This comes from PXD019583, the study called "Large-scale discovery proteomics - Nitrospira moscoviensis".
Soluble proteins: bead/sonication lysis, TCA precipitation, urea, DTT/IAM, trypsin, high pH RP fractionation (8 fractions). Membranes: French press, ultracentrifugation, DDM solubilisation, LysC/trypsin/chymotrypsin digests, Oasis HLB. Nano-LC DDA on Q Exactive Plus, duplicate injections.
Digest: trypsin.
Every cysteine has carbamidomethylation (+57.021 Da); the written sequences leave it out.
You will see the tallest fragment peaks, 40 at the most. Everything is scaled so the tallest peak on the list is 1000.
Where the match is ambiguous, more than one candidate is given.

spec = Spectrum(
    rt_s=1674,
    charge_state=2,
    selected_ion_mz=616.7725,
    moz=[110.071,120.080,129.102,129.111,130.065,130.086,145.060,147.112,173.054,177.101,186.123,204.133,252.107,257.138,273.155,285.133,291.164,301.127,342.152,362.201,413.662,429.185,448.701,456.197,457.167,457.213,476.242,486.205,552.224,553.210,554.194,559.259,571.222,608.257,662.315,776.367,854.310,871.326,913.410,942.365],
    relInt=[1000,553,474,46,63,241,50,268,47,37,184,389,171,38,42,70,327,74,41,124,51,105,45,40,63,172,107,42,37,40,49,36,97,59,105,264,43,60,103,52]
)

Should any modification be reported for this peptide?
Modifications to report: none.

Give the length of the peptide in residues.
11 residues.

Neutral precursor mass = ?
1231.530 Da [(m/z − 1.00728) × 2].

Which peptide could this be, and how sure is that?
DGFHNWNASGK, 0.99

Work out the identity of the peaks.
imm H at 110.071, imm F at 120.080, y1-H2O at 129.102, y1-NH3 at 130.086, a2 at 145.060, y1 at 147.112, b2 at 173.054, y2-H2O at 186.123, y2 at 204.133, HN internal at 252.107, FH-CO internal at 257.138, y3-H2O at 273.155, FH internal at 285.133, y3 at 291.164, NW internal at 301.127, GFH internal at 342.152, y4 at 362.201, y8-NH3(2+) at 448.701, GFHN internal at 456.197, y8(2+) at 457.213, y5 at 476.242, NWNA internal at 486.205, HNWN internal at 552.224, b5-H2O at 553.210, b5-NH3 at 554.194, y10(2+) at 559.259, b5 at 571.222, p-NH3(2+) at 608.257, y6 at 662.315, y7 at 776.367, b7-NH3 at 854.310, y8 at 913.410

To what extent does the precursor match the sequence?
That is an error of -5.3 ppm, since the calculated m/z is 616.7758.

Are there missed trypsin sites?
It has none.

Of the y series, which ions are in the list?
y1, y2, y3, y4, y5, y6, y7, y8 and y10.